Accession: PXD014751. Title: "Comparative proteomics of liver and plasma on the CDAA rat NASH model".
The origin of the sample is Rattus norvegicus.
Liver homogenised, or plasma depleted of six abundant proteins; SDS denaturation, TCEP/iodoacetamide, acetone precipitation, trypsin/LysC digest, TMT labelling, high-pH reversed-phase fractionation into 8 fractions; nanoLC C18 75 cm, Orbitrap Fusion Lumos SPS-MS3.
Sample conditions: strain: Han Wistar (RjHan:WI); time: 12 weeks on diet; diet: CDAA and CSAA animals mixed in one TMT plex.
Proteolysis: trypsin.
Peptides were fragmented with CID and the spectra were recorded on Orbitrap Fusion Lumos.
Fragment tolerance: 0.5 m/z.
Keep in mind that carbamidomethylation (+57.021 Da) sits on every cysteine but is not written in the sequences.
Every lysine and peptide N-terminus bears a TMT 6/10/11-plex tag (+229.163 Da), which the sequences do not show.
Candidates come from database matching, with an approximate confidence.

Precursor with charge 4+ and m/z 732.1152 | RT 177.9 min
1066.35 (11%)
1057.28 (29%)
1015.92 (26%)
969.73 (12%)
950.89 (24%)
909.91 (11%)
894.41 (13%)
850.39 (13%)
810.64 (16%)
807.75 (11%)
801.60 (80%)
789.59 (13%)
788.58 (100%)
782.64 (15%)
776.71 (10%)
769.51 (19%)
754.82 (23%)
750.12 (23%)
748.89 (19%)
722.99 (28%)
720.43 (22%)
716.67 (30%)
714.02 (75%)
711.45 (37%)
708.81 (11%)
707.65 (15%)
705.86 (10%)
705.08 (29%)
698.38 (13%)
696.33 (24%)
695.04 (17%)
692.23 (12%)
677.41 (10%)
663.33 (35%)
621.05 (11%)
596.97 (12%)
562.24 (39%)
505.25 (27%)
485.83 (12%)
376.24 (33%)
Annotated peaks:
376.24 y1+ +K
505.25 y2+ +E
562.24 y3+ +G
663.33 y4+ +T
714.02 y10++
621.05 b9++
750.12 b11++ +EE
894.41 b13++ +CE
950.89 b14++ +L
1015.92 b15++ +E
1066.35 b16++ +T
Putative peptide: VIHNEFTLGEECELETMTGEK at M+1
Conf.: very strong
Other candidates: nothing close
PTMs: only the fixed ones
Chemical formula: C120[13C]8H204N28[15N]2O43S2
Calculated mass: 2923.4349 Da
Explained intensity: 33%
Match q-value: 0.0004
Measured neutral mass: 2924.432 Da (M+1 peak)